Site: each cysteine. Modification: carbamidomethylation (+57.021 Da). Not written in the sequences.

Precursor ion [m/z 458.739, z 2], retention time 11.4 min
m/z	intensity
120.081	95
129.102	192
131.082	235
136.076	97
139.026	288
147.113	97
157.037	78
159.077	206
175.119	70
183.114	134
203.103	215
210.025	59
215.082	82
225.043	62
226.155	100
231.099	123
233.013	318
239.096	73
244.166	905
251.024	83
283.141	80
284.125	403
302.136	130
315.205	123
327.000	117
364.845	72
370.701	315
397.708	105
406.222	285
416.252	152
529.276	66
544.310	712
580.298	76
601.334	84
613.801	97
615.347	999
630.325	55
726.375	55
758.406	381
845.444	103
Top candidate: ASE(me)AGATAPK - high
Calculated monoisotopic mass: 915.4662 Da
Intensity explained: 68%
Cleavages seen: 8 of 9
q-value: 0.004
Taxon: Homo sapiens
Measured neutral mass: 915.463 Da
Peaks accounted for:
615.347  y_7
244.166  y_2
544.310  y_6
284.125  b_3-H2O
758.406  y_8
370.701  y_8-H2O++
131.082  a_2
203.103  int. SE(me)-CO
159.077  b_2
129.102  y_1-H2O
416.252  y_4
302.136  b_3
315.205  y_3
231.099  int. SE(me)
845.444  y_9
226.155  y_2-H2O
147.113  y_1

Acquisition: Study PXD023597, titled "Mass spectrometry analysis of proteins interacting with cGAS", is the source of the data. Sample species: Homo sapiens. Recorded for this sample: strain: HEK293A; material: cell lysate immunoprecipitate; extract: S-protein agarose pull-down, SDS-PAGE gel slices, trypsin digest. The protease used was trypsin. Instrument: LTQ Orbitrap Elite; fragmentation: HCD.